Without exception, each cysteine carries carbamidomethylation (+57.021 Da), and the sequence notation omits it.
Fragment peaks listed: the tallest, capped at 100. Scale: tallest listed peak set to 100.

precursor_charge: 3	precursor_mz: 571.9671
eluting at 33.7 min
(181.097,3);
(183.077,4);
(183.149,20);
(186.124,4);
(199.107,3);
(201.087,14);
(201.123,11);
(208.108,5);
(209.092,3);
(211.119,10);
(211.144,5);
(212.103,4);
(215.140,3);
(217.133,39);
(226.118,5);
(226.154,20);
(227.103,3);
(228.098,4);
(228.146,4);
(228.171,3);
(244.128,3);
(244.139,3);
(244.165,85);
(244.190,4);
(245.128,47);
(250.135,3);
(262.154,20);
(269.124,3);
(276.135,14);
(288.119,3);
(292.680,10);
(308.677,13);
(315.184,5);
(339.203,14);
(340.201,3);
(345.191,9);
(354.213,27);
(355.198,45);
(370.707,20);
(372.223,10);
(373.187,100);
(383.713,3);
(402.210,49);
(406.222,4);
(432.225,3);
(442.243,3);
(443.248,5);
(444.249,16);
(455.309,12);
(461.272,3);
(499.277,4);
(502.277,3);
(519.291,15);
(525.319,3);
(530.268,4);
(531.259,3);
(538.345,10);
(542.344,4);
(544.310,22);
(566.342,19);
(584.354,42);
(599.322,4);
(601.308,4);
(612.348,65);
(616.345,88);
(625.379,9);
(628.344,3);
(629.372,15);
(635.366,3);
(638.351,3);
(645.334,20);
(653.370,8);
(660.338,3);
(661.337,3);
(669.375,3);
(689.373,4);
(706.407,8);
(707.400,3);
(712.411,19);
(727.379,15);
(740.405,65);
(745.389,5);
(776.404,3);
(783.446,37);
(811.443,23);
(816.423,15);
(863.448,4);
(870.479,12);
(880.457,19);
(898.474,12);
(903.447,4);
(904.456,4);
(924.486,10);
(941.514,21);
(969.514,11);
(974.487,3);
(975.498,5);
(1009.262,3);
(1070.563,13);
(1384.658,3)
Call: SSARPLQASAEPFQPK
Match confidence: 99%
Modifications: none
Molecular formula: C75H120N22O24
Monoisotopic mass: 1712.8846 Da
Matched intensity: 75%
Bonds covered: 11 of 15
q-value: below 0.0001
From protein: CCR4-NOT transcription complex subunit 1 (LMXM_21_0800, E9AV48)
Species: Leishmania mexicana
Neutral mass: 1712.879 Da
Residues the ladder does not order: S1-R4, P15-K16
Peak labels: 244.165 = y_2; 372.223 = y_3; 519.291 = y_4; 616.345 = y_5; 308.677 = y_5^2; 745.389 = y_6; 816.423 = y_7; 903.447 = y_8; 974.487 = y_9; 402.210 = b_4; 250.135 = b_5^2; 612.348 = b_6; 740.405 = b_7; 370.707 = b_7^2; 811.443 = b_8; 406.222 = b_8^2; 898.474 = b_9; 969.514 = b_10; 226.154 = y_2-H2O; 354.213 = y_3-H2O; 355.198 = y_3-NH3; 599.322 = y_5-NH3; 727.379 = y_6-H2O; 228.098 = b_3-H2O; 880.457 = b_9-H2O; 584.354 = a_6; 712.411 = a_7; 783.446 = a_8; 870.479 = a_9; 941.514 = a_10; 183.077 = internal AE-H2O; 183.149 = internal PL-CO; 199.107 = internal EP-CO; 201.087 = internal AE; 209.092 = internal EP-H2O; 211.144 = internal PL; 217.133 = internal PF-CO; 226.118 = internal QP; 227.103 = internal EP; 228.146 = internal AR; 245.128 = internal PF; 276.135 = internal FQ; 288.119 = internal SAE; 339.203 = internal PLQ; 373.187 = internal PFQ; 904.456 = y_8+i

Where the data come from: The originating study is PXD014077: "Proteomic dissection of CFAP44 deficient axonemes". In terms of species, the sample is from Leishmania mexicana MHOM/GT/2001/U1103. Sample details: strain: MHOM/GT/2001/U1103 Cas9 T7; material: flagellar skeletons (axonemes) of promastigotes; genotype: parental (Cas9 T7); extract: detergent- and salt-insoluble flagellar skeleton fraction. Proteolysis: trypsin. Instrument: Q Exactive, HCD.